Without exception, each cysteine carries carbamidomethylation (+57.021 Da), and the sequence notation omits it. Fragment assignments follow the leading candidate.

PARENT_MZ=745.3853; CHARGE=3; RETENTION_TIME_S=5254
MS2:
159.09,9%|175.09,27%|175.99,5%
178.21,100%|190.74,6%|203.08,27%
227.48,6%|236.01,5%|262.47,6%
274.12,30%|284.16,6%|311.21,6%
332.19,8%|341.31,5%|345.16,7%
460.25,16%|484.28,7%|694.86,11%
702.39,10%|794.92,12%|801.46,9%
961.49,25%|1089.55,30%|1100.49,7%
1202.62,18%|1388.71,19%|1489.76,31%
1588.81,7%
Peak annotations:
159.09 imm(W)
175.09 a2
203.08 b2
274.12 b3
332.19 y3
345.16 b4
460.25 y5
694.86 y11^2+
702.39 y6
794.92 y13^2+
801.46 y7
961.49 y8
1089.55 y9
1202.62 y10
1388.71 y11
1489.76 y12
1588.81 y13
Proposed peptide: MAAASTLVTWLQCVK(+114.04)GANAK
Certainty: 99%
Mass error: -0.3 ppm
Bond coverage: 13 of 19
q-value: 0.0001
Protein match: Dynein axonemal assembly factor 5 (DNAAF5, Q86Y56)
Residues: 761-780
Species: Homo sapiens
Precursor neutral mass: 2233.134 Da

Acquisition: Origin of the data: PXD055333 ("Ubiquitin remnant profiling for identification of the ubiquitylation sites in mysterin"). This one is from Homo sapiens. Recorded for this sample: strain: HEK293T; material: cells; genotype: mysterin RING finger and RZ finger mutant (H4014N/H4509A) overexpression; extract: K-ε-GG ubiquitin remnant peptide enrichment. Cleavage enzyme: trypsin. Mass spectrometer: Orbitrap Fusion Lumos. Fragmentation method: HCD.